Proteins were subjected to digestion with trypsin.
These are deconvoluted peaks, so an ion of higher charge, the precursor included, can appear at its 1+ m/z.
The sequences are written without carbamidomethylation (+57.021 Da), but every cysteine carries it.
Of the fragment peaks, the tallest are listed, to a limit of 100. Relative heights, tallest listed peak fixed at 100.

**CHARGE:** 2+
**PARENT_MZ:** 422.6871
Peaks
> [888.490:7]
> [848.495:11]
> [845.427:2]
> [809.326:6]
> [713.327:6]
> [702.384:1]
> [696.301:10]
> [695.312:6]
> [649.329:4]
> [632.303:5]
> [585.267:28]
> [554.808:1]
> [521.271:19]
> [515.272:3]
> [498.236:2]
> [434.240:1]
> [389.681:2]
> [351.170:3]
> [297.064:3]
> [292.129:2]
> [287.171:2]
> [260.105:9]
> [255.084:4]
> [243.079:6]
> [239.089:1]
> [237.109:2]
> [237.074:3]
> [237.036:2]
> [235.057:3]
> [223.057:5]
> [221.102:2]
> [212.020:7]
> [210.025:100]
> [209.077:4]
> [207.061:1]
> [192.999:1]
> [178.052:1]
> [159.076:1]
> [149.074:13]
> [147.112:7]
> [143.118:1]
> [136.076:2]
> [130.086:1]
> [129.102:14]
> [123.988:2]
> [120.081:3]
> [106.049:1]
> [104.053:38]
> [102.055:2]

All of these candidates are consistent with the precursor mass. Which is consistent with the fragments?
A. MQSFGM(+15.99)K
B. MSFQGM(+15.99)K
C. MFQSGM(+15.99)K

Answer: A, MQSFGM(+15.99)K. Number of matched b and y ions: 6 for A, 3 for B and 3 for C.

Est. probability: 99%
What each peak is: 147.112 (y1), 351.170 (y3), 498.236 (y4), 585.267 (y5), 713.327 (y6), 260.105 (b2), 129.102 (y1-H2O), 130.086 (y1-NH3), 287.171 (y3-CH4SO), 434.240 (y4-CH4SO), 521.271 (y5-CH4SO), 649.329 (y6-CH4SO), 695.312 (y6-H2O), 696.301 (y6-NH3), 243.079 (b2-NH3), 292.129 (internal SFG), 104.053 (imm(M)), 120.081 (imm(F))